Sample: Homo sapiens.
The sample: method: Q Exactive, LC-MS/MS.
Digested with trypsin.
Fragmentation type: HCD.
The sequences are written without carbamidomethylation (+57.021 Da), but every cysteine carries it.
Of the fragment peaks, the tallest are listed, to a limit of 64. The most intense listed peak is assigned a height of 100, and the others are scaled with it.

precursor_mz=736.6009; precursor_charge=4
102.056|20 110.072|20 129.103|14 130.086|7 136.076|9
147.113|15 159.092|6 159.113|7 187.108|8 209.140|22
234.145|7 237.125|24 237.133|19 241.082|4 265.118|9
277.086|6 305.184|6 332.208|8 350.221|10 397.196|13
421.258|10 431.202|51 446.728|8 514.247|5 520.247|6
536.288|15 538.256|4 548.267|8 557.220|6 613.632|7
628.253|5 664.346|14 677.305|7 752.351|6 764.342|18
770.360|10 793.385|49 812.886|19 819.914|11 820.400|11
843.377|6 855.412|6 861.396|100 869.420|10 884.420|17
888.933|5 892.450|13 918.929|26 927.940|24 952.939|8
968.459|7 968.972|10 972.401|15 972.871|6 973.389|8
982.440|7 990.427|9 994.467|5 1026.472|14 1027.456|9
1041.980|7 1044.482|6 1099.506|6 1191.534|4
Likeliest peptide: HVIADQEVM(+15.99)ETNRVESVEPSENEASK - 99%
Monoisotopic mass: 2942.3564 Da; Precursor error: +6.2 ppm; Bond coverage: 20 of 25; From protein: Pinin (PNN, Q9H307); Residues: 398-423; Precursor neutral mass: 2942.374 Da
Peaks accounted for:
861.396	y8
431.202	y8++
793.385	b7
918.929	b16-H2O++
927.940	b16++
209.140	a2
102.056	Imm-E
110.072	Imm-H
237.133	b2
764.342	y7
884.420	b15++
147.113	y1
536.288	b5
664.346	b6
1026.472	y18++
129.103	y1-H2O
892.450	b8
397.196	b7++
819.914	b14++
968.972	b17-NH3++
350.221	b3
421.258	b4
770.360	b13++
990.427	y9
446.728	b8++
952.939	y17++
187.108	internal-SV
548.267	y5
332.208	b3-H2O
968.459	b17-H2O++
1041.980	b18++
159.113	internal-SV-CO
234.145	y2
130.086	y1-NH3
677.305	y6
843.377	y8-H2O
520.247	b9++
305.184	y3
277.086	internal-M(+15.99)E
557.220	internal-PSENE
994.467	y18-CH4SO++